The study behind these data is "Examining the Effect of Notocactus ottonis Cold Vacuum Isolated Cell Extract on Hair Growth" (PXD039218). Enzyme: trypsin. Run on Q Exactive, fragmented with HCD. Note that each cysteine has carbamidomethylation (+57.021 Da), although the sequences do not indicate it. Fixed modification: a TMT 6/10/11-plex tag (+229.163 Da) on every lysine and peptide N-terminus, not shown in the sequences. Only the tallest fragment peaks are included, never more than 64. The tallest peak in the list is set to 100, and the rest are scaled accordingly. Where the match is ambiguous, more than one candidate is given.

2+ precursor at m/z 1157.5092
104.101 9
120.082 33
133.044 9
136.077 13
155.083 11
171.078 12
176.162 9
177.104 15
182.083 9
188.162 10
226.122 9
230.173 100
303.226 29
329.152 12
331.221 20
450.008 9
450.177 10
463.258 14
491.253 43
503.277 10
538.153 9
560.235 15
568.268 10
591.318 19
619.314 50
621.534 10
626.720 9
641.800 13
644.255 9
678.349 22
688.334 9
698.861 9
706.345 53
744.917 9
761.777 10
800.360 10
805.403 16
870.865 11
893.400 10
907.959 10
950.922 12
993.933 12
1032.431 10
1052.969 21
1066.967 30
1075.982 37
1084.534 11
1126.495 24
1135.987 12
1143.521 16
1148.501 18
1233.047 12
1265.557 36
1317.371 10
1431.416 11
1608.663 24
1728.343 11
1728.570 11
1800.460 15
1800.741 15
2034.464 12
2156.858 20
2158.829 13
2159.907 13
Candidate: TCQSPCYRPSCGTGSGFY
Conf.: 0.90
Calculated mass: 2312.9816 Da | Precursor mass error: +9.6 ppm | Bond coverage: 7 of 17 | Order not fixed by the main ion series: P5-Y7, R8-G16
What each peak is: 120.082 imm. F, 133.044 imm. C(cam), 136.077 imm. Y, 182.083 y1, 230.173 intact tag, 303.226 a1, 329.152 y2, 331.221 b1, 463.258 a2, 491.253 b2, 591.318 a3, 619.314 b3, 678.349 a4, 688.334 b4-H2O, 706.345 b4, 1066.967 b17++, 1126.495 b7, 1148.501 parent-H2O++, 1608.663 y14